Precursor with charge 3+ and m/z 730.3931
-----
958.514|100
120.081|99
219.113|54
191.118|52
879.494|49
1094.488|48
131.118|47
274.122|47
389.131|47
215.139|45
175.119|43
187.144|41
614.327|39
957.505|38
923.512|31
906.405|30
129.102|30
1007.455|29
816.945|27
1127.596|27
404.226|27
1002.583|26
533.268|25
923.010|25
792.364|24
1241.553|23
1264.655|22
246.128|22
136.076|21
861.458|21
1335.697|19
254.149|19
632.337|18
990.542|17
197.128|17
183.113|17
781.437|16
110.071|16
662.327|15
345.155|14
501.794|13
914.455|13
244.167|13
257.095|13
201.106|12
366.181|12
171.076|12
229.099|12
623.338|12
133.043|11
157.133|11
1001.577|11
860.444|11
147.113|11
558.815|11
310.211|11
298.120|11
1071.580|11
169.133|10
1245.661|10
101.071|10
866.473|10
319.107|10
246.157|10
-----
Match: LC[+57.0215]ASPVLLAHHEQLFQVAR, probability 0.99
PTMs: carbamidomethylation on C2 | Calculated mass: 2188.1575 Da | Share of listed intensity explained: 38% | Backbone bonds with an ion: 10 of 18 | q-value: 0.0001 | Protein match: Proline dehydrogenase 1, mitochondrial (Prodh, Q9WU79)
Peak assignments: y1 = 175.119; y2 = 246.157; y8 = 990.542; y9 = 1127.596; y10 = 1264.655; y11 = 1335.697; y13++ = 781.437; y15++ = 879.494; y16++ = 923.010; y17++ = 958.514; b2 = 274.122; b3 = 345.155; b16-NH3++ = 914.455; a2 = 246.128; internal-PVL = 310.211; internal-C[+57.0215]AS = 319.107; immonium Q = 101.071; immonium H = 110.071; immonium F = 120.081; immonium C(cam) = 133.043; y16++ iso1 = 923.512

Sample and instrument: Source organism: Mus musculus. Recorded for this sample: genotype: wild type; material: kidney; extract: integral membrane fraction (carbonate-extracted); time: adult. Digestion: trypsin.